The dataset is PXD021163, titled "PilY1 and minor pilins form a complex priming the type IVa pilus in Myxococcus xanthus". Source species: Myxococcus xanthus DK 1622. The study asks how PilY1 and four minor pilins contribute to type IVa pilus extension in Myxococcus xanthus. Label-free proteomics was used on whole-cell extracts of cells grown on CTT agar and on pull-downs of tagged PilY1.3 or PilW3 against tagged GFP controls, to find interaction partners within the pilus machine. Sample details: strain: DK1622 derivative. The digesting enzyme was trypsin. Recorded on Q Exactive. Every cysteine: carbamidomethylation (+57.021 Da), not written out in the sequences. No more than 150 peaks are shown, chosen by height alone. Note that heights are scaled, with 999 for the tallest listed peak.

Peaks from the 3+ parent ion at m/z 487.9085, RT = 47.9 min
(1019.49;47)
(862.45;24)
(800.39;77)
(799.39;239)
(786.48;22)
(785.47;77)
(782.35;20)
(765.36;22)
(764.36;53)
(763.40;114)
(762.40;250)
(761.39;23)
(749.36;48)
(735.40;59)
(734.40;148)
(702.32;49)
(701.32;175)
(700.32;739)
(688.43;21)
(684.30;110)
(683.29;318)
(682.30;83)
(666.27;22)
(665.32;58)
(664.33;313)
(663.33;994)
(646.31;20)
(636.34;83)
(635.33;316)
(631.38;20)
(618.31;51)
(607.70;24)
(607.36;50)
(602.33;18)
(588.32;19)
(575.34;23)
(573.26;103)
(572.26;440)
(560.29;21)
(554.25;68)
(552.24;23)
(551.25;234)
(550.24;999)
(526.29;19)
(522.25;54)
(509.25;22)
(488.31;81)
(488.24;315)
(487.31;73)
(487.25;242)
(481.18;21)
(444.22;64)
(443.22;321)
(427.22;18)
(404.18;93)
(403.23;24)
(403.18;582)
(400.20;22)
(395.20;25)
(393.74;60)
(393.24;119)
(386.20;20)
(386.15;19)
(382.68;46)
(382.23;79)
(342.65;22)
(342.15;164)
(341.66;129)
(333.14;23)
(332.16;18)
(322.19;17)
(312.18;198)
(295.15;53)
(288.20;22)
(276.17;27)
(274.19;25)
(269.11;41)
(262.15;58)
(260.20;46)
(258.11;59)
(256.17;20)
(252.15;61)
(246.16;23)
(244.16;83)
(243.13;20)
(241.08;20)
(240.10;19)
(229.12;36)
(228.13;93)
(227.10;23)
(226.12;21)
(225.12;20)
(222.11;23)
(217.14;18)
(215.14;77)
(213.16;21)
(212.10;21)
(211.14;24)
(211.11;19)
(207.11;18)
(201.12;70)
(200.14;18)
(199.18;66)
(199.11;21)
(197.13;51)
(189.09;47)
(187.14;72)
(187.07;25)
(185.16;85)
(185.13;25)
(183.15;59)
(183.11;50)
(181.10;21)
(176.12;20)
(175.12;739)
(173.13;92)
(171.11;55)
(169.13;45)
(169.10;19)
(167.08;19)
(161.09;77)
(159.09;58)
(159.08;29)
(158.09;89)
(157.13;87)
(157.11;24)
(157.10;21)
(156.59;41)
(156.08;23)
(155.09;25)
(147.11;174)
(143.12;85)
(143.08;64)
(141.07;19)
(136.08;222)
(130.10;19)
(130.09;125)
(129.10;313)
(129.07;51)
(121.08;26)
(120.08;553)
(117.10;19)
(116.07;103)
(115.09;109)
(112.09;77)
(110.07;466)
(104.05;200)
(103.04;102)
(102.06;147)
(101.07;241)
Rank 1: RMDFLVQEMHR
Chance of being right: 0.99
PTMs: none; Calculated mass: 1460.7017 Da; Neutral mass: 1460.704 Da; Residues the ladder does not order: R1-D3
Fragment ions:
550.24: b4
663.33: b5
175.12: y1
700.32: y5
403.18: b3
120.08: imm. F
110.07: imm. H
572.26: y4
443.22: y3
683.29: y5-NH3
635.33: a5
664.33: b5 M+1
762.40: b6
101.07: imm. Q
799.39: y6
551.25: b4 M+1
104.05: imm. M
312.18: y2
701.32: y5 M+1
342.15: y5-NH3^2
734.40: a6
102.06: imm. E
341.66: y5-H2O^2
763.40: b6 M+1
684.30: y5-NH3 M+1
573.26: y4 M+1
228.13: int(VQ)
404.18: b3 M+1
158.09: y1-NH3
185.16: int(LV-CO)
636.34: a5 M+1
112.09: imm. R-NH3
800.39: y6 M+1
554.25: y4-H2O
444.22: y3 M+1
735.40: a6 M+1
258.11: int(QE)
522.25: a4
295.15: y2-NH3
702.32: y5 M+2
1019.49: b8
269.11: int(MH)
156.59: y2^2
121.08: imm. F M+1
157.11: y1-H2O
222.11: y3^2
400.20: y6^2
342.65: y5-NH3^2 M+1
213.16: int(LV)
176.12: y1 M+1
240.10: int(QE-H2O)
386.15: b3-NH3
200.14: int(VQ-CO)
332.16: b5^2